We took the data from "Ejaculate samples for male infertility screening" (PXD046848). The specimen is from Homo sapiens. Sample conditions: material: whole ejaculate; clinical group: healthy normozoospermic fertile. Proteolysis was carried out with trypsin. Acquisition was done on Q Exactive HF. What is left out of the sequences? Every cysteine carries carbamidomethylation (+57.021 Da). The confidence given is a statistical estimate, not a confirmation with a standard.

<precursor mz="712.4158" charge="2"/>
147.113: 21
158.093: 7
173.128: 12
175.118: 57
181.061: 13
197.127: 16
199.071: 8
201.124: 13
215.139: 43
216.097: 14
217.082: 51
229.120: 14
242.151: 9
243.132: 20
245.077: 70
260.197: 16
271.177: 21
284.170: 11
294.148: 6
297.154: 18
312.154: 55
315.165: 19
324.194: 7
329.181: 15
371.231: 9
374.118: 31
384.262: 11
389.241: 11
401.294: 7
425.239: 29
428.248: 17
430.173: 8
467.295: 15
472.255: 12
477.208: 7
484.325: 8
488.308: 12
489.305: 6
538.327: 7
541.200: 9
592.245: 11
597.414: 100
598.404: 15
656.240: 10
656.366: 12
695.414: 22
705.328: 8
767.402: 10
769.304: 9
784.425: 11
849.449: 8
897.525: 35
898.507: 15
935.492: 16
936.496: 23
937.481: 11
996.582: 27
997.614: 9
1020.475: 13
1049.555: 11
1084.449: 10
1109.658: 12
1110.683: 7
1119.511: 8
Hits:
  VSQLVLQAISTHK 99%
Modifications: none
Formula: C63H110N18O19
Precursor error: -1.7 ppm
Share of listed intensity explained: 18%
Bonds covered: 8 of 12
Protein's organism: Homo sapiens
Observed mass: 1422.817 Da
Residues whose order the peaks leave open: V1-Q3, A8-I9, S10-T11
Labelled peaks:
147.113 y1
284.170 y2
472.255 y4
656.366 y6
784.425 y7
897.525 y8
996.582 y9
1109.658 y10
315.165 b3
428.248 b4
767.402 y7-NH3
297.154 b3-H2O